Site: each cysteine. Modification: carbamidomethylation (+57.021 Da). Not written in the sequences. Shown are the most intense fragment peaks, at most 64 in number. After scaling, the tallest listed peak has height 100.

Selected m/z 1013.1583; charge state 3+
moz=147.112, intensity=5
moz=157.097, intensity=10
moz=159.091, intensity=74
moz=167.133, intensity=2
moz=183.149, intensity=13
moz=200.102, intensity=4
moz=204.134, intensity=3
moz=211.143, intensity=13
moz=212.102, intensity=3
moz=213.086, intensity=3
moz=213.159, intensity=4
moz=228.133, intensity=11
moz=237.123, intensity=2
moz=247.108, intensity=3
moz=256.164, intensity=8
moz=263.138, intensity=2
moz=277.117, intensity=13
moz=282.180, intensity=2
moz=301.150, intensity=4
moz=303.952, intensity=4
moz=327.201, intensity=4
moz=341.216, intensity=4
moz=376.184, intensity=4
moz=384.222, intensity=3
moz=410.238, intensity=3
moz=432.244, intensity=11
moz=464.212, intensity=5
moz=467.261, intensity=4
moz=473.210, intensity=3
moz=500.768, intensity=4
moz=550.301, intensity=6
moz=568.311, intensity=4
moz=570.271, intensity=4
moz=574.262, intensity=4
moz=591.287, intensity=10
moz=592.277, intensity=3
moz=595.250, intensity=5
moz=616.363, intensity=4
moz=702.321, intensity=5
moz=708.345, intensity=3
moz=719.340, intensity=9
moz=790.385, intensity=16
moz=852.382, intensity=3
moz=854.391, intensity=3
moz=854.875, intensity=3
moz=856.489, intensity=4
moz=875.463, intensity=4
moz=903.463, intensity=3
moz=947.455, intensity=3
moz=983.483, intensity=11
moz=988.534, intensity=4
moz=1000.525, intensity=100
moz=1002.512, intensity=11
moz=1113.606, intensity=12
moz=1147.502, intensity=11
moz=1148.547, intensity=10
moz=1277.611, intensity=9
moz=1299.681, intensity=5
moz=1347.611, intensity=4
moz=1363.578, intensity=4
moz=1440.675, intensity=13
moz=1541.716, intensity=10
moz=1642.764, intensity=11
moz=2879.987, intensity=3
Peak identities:
y1: 147.112
y2: 204.134
y5: 591.287
y6: 719.340
y7: 790.385
y8: 903.463
y9: 1000.525
y9 2+: 500.768
y10: 1113.606
y11: 1299.681
b4: 464.212
b5: 595.250
b9: 1147.502
b11: 1363.578
y3-NH3: 301.150
y5-NH3: 574.262
y6-NH3: 702.321
y9-NH3: 983.483
b2-H2O: 247.108
a2: 237.123
int LP-CO: 183.149
int AQ: 200.102
int LP: 211.143
int IN: 228.133
int FE: 277.117
int PLA: 282.180
int EVF: 376.184
int PLAQ: 410.238
int PLAQC: 570.271
immonium W: 159.091
Proposed sequence: YTAQMYELFSEVFEWLPLAQCINGK
Confidence: 99%
Close rivals: none
Calculated monoisotopic mass: 3036.4402 Da
Precursor mass error: +4.3 ppm
Share of listed intensity explained: 67%
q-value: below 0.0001
Protein: Serine/threonine-protein phosphatase 5 (PPP5C, P53041)
Stretches of unproven order: Y1-Q4, Y6-F9, S10-E11, V12-E14, C21-N23

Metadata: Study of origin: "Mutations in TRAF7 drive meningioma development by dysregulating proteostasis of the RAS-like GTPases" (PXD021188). The sample analysed here came from Homo sapiens. Experimental condition: material: primary meningeal cells; extract: tryptic digest, total proteome. Digestion was done with trypsin. Spectra from Q Exactive HF.